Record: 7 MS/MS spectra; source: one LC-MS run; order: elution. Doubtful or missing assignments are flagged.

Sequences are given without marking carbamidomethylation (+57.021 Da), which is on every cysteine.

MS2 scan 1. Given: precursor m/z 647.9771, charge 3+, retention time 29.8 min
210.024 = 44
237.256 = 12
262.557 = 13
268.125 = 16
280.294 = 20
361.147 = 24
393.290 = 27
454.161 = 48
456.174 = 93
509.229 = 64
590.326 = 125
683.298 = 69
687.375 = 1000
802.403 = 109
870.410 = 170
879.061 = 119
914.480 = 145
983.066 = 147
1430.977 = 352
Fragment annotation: PDQD internal (456.174), y6 (590.326), y7 (687.375), y8 (802.403)
Leading candidate: VTGADVADAPDQDPSAAVSR (confidence 0.60)

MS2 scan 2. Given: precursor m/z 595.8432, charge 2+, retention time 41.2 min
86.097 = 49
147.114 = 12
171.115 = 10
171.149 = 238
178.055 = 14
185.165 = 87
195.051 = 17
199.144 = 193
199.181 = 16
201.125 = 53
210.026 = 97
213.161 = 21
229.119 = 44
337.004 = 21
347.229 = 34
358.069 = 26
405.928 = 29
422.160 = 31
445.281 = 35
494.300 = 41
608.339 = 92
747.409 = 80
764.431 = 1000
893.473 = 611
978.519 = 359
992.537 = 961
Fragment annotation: y1 (147.114), a2 (171.149), b2 (199.144), VT internal (201.125), VE internal (229.119), y3 (347.229), y4 (494.300), y5 (608.339), y7-NH3 (747.409), y7 (764.431), y8 (893.473), y9 (992.537)
Leading candidate: VVVEGVNFVTK (confidence 0.99)
Modifications: none
Chemical formula: C55H91N13O16
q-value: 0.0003
Species: Clavibacter nebraskensis

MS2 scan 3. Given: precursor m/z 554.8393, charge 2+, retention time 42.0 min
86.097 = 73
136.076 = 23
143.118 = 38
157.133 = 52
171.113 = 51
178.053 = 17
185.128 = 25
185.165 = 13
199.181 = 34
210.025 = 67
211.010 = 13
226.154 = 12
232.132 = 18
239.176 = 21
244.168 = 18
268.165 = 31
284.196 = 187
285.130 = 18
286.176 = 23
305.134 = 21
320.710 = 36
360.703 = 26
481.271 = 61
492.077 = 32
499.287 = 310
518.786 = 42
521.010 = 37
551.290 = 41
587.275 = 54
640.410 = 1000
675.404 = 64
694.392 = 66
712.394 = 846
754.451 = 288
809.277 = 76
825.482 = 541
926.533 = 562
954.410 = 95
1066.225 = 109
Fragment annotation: L/I immonium (86.097), a2 (143.118), b2 (171.113), y2-H2O (226.154), y2 (244.168), b3 (284.196), y5-H2O (481.271), y5 (499.287), y8-H2O (694.392), y8 (712.394), y9 (825.482)
Leading candidate: GILLGGVPGTPK (confidence 0.90)
Modifications: none
Chemical formula: C51H89N13O14
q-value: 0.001
Species: Clavibacter nebraskensis

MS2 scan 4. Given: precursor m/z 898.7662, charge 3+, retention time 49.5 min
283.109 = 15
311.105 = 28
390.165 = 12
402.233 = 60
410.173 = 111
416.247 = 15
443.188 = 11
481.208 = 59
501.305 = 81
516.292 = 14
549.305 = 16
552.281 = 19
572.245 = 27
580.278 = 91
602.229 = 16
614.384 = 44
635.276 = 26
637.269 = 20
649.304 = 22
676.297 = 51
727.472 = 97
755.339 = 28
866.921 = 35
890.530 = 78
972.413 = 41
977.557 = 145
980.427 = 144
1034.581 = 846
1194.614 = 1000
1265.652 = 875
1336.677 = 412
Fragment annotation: a2 (283.109), b2 (311.105), PEY internal (390.165), y4 (402.233), b3 (410.173), b4 (481.208), y5 (501.305), a5 (552.281), b5 (580.278), y6 (614.384), b6-H2O (649.304), y7 (727.472), y8 (890.530), y9 (977.557), b9 (980.427), y10 (1034.581), y11 (1194.614), y12 (1265.652), y13 (1336.677)
Leading candidate: M(+15.99)YVAVSSPEYSGAAACGSYLLVTGPK (confidence 0.99)
Modifications: oxidation on M1
Chemical formula: C119H184N28O39S2
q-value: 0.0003
Species: Clavibacter nebraskensis

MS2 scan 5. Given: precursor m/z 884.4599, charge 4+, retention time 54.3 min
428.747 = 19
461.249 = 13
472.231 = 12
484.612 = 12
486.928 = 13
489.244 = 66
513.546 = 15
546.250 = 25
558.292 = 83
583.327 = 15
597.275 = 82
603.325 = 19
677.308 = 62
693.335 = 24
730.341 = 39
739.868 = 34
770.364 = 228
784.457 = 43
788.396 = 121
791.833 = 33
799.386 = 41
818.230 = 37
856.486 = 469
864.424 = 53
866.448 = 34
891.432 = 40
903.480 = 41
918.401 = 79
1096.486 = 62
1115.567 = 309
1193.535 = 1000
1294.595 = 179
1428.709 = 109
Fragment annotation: a6 (461.249), b6 (489.244), y11^2 (597.275), y6 (677.308), b9 (866.448), y10 (1096.486), y11 (1193.535), y12 (1294.595)
Leading candidate: AFGGGVIYTPQDTGKPVLGAVVITPGFTNTNADEK (confidence 0.60)

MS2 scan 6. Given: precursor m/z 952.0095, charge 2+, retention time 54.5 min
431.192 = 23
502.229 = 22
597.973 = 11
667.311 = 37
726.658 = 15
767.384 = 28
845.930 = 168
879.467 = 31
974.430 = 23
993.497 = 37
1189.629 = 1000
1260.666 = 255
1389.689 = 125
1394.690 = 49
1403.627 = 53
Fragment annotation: PGFE internal (431.192), PGFEA internal (502.229), y6 (667.311), y16^2 (845.930), y8 (879.467), y11 (1189.629), y12 (1260.666)
Leading candidate: LVPGFEAPVNLVYSAGNR (confidence 0.90)
Modifications: none
Chemical formula: C87H135N23O25
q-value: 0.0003
Species: Clavibacter nebraskensis

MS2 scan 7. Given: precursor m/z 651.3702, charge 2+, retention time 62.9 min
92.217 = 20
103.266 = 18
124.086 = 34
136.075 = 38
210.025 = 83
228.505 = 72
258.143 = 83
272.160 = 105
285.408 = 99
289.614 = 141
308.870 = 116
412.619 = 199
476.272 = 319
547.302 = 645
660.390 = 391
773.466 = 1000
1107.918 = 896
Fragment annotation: y2-H2O (258.143), b3 (272.160), y4 (476.272), y5 (547.302), y6 (660.390), y7 (773.466)
Leading candidate: TGLQELLASLEK (confidence 0.90)
Modifications: none
Chemical formula: C57H100N14O20
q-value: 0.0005
Species: Clavibacter nebraskensis

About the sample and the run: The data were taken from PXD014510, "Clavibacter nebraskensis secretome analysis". Sample origin: Clavibacter nebraskensis NCPPB 2581. Recorded for this sample: material: bacterial secretome; strain: DOAB232 (weakly aggressive); medium: tomato xylem sap (non-host). For digestion, trypsin was used. Mass spectrometer used: Q Exactive.